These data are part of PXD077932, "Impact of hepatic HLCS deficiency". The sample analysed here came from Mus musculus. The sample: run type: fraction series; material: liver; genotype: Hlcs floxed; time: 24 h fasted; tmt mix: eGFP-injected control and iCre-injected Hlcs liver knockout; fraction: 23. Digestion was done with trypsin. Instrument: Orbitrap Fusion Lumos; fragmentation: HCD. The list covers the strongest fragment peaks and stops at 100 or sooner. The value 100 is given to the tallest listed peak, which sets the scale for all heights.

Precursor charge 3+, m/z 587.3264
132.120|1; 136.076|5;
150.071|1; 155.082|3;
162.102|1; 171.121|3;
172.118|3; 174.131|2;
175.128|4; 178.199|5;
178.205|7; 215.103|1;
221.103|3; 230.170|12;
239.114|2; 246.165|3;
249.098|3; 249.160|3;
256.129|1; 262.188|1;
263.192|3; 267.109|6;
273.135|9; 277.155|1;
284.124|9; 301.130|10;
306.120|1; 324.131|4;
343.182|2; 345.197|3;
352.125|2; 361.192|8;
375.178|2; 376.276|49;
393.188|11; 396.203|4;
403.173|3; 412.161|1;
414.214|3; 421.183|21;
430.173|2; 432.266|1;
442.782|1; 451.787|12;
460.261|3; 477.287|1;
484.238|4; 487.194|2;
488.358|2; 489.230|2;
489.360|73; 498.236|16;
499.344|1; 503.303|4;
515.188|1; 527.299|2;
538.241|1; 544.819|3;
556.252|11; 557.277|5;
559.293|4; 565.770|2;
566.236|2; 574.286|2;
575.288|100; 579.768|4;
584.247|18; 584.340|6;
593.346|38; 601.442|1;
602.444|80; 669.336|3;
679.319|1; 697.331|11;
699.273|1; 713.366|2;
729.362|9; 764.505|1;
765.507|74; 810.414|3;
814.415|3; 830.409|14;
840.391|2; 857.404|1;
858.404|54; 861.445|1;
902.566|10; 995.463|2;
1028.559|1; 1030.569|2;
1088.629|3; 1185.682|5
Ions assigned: none made
Sequence: unidentified